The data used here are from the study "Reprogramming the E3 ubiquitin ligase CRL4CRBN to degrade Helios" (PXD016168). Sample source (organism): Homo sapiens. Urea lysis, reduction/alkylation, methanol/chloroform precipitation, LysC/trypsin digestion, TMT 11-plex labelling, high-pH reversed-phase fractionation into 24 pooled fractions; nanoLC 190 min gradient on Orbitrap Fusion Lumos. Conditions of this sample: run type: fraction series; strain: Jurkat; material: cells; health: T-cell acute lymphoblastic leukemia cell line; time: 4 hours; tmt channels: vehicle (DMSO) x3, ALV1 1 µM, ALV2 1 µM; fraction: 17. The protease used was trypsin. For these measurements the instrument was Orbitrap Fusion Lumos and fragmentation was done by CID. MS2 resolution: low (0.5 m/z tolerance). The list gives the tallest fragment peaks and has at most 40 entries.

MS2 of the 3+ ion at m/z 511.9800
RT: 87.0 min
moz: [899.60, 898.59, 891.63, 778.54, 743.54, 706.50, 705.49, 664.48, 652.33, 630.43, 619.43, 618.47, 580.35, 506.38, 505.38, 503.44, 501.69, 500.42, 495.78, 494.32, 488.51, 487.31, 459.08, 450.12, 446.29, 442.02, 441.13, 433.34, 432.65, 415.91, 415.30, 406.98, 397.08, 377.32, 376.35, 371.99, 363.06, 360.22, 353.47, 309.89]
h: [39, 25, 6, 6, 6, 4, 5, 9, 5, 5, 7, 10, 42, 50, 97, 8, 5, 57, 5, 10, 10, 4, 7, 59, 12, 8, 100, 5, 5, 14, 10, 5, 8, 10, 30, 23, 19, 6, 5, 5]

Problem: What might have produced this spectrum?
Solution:
  (+229.16)-AAGVTISSIEK(+229.16) (0.98)

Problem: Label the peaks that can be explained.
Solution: 505.38 y2; 450.12 b8-18(2+); 376.35 y1; 898.59 b8-18; 371.99 b6(2+); 363.06 b6-18(2+); 415.30 b7(2+); 377.32 y1 M+1; 618.47 y3; 397.08 y5(2+); 459.08 b8(2+); 309.89 y3(2+); 353.47 y4(2+); 705.49 y4; 487.31 y2-18

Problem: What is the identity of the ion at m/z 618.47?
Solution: mz=618.47; ion=y3; description=the last 3 residues (IEK), charge 1+

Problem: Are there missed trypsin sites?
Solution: None were missed.

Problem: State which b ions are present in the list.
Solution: b6, b7 and b8.

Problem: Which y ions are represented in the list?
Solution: y1, y2, y3, y4 and y5.